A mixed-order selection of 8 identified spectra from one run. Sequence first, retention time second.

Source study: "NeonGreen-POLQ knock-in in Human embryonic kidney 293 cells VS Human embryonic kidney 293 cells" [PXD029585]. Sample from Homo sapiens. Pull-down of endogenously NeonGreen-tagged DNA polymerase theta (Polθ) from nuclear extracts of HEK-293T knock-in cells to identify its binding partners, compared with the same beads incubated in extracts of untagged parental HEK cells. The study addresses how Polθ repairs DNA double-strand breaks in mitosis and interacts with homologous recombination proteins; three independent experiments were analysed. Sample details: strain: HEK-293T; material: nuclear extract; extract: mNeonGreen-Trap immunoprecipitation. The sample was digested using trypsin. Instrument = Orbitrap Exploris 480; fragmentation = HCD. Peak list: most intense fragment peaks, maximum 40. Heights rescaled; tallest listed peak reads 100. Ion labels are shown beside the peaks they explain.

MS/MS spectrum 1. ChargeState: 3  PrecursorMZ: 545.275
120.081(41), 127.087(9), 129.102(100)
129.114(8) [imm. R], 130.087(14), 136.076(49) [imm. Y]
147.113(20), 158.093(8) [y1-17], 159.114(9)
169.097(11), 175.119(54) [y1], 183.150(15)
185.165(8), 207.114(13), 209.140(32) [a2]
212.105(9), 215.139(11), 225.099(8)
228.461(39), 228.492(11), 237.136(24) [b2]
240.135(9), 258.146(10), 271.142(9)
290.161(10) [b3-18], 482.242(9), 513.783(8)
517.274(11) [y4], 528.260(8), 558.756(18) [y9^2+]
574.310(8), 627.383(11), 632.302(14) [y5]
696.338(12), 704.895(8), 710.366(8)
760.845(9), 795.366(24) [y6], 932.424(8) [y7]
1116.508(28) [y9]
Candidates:
1. HVAPIPSHYDVQDR - near certain, 99%
RT: 32.9 min

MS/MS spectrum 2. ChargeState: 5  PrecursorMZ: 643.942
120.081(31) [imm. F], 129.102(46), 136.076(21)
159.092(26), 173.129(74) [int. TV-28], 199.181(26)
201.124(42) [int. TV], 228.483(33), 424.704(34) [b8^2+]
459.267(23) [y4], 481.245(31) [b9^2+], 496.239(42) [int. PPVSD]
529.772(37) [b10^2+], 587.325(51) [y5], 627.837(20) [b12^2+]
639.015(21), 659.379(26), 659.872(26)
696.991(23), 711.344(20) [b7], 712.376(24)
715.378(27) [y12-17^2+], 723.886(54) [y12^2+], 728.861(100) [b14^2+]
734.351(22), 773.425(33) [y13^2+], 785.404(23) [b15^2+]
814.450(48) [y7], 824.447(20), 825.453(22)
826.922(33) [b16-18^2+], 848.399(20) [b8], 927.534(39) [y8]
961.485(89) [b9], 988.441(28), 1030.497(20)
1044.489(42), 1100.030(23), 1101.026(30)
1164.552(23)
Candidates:
1. APRGEEAHLPPVSDLTVEFDKLNLQNIGR - near certain, 99%
RT: 75.9 min

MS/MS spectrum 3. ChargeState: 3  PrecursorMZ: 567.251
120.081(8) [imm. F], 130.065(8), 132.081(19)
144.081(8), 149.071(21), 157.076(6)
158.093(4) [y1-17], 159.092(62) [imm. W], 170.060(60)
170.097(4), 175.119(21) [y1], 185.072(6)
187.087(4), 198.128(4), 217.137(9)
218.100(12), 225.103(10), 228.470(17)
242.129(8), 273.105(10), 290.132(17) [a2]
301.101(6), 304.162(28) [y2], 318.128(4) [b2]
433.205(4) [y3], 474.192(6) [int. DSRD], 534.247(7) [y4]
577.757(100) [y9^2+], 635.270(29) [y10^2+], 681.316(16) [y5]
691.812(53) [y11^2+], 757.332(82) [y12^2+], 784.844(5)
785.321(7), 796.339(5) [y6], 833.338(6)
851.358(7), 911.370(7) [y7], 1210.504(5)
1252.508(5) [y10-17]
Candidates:
1. WMIDSRDDFTEER - near certain, 99%
RT: 57.1 min

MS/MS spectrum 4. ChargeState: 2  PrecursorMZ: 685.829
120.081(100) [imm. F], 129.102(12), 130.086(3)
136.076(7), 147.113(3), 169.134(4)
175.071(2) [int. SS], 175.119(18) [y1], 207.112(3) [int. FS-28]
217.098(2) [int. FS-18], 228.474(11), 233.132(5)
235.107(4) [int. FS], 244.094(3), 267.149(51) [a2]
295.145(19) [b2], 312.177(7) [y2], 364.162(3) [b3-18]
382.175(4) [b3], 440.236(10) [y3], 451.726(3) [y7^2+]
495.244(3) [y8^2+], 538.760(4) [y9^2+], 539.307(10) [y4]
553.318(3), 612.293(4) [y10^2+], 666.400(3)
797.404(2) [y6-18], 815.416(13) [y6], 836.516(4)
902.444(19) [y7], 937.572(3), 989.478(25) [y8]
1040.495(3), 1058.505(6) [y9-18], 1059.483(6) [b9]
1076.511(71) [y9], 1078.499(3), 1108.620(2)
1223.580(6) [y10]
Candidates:
1. FFSSSEFVQHR - near certain, 99%
RT: 46.4 min

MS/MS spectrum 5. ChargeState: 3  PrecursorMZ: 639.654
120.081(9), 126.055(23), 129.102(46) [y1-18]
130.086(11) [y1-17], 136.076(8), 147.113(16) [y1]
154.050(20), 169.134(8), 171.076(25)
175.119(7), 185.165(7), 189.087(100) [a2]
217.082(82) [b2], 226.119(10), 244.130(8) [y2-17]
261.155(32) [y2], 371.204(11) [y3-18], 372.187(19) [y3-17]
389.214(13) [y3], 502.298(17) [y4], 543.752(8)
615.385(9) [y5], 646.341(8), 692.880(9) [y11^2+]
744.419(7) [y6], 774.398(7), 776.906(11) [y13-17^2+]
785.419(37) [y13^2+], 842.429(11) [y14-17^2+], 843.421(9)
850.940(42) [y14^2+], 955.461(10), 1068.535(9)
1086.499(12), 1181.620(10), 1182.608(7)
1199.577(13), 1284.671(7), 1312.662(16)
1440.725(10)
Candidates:
1. SEMGQLRQENELLQNK - near certain, 99%
RT: 45.6 min

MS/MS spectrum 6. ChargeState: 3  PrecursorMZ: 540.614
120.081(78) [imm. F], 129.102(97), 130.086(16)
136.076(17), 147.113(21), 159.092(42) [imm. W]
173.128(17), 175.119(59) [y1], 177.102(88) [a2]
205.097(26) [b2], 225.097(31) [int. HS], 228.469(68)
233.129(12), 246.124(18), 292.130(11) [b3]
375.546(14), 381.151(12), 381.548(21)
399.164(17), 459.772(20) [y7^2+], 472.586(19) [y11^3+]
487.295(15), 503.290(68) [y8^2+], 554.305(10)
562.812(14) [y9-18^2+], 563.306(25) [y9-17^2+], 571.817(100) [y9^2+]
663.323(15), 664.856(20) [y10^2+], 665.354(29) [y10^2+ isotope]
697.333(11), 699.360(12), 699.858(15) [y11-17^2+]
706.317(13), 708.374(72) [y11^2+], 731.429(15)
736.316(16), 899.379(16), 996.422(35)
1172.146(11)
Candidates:
1. GFSWHSHLVTHRR - near certain, 99%
RT: 26.1 min

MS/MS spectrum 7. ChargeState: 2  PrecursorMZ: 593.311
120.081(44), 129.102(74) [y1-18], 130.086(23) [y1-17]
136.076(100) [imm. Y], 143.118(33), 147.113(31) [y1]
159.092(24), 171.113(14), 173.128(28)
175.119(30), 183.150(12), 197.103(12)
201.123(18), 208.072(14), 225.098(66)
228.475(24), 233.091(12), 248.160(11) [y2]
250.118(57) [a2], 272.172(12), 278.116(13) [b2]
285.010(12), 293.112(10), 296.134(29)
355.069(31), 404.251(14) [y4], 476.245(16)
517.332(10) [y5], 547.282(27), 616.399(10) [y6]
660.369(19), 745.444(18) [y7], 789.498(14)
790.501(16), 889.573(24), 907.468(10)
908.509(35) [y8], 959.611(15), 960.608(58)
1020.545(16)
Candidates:
1. NYYEVLGVTK - near certain, 99%
RT: 56.6 min

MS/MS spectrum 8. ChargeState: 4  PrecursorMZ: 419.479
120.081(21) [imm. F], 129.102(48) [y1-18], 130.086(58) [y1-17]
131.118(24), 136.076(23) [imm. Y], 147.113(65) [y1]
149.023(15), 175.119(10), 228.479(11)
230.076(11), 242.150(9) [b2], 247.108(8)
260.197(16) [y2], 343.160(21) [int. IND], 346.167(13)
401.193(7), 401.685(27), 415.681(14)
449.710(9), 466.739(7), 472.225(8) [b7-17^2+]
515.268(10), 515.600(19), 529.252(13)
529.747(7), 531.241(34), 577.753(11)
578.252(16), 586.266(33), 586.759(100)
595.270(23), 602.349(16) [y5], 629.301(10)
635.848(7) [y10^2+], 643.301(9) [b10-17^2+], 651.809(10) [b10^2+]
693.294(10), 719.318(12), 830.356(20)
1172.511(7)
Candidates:
1. LQYFRDHINDIIK - near certain, 99%
RT: 53.1 min